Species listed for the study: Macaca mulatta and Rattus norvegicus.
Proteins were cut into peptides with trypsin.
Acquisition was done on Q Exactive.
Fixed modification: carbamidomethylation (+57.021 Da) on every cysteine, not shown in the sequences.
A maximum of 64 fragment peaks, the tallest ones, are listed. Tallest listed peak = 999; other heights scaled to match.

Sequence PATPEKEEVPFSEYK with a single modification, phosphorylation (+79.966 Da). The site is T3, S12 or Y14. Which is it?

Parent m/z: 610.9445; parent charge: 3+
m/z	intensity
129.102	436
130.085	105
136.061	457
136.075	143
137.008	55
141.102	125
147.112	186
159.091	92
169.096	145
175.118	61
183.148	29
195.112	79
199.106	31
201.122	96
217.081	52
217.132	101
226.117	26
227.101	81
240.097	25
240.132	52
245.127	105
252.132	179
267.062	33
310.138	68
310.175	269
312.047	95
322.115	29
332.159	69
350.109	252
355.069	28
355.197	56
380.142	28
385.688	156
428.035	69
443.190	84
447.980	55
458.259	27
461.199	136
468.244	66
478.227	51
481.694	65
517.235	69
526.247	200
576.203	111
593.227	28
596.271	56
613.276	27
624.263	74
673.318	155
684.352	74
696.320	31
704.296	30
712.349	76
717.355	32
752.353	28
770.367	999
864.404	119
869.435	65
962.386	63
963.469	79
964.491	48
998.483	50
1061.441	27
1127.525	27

PAT[Phospho]PEKEEVPFSEYK, with T3 as the site. T3 accounts for b3 at 350.109, y4 at 526.247 and y6 at 770.367, which S12 cannot do. The site that agrees with y2 at 310.175, b3 at 350.109 and y6 at 770.367 is T3 and not Y14.

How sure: high
Identified fragments: 147.112 -> y1 | 310.175 -> y2 | 526.247 -> y4 | 673.318 -> y5 | 770.367 -> y6 | 385.688 -> y6^2 | 869.435 -> y7 | 998.483 -> y8 | 1127.525 -> y9 | 169.096 -> b2 | 350.109 -> b3 | 576.203 -> b5 | 704.296 -> b6 | 962.386 -> b8 | 481.694 -> b8^2 | 1061.441 -> b9 | 129.102 -> y1-H2O | 130.085 -> y1-NH3 | 752.353 -> y6-H2O | 252.132 -> b3-H3PO4 | 478.227 -> b5-H3PO4 | 864.404 -> b8-H3PO4 | 963.469 -> b9-H3PO4 | 141.102 -> a2 | 322.115 -> a3 | 199.106 -> int PE-CO | 217.081 -> int SE | 217.132 -> int PF-CO | 227.101 -> int PE | 245.127 -> int PF | 332.159 -> int PFS | 355.197 -> int PEK | 380.142 -> int SEY | 461.199 -> int PFSE | 613.276 -> int PEKEE | 624.263 -> int PFSEY | 712.349 -> int PEKEEV | 136.075 -> imm(Y)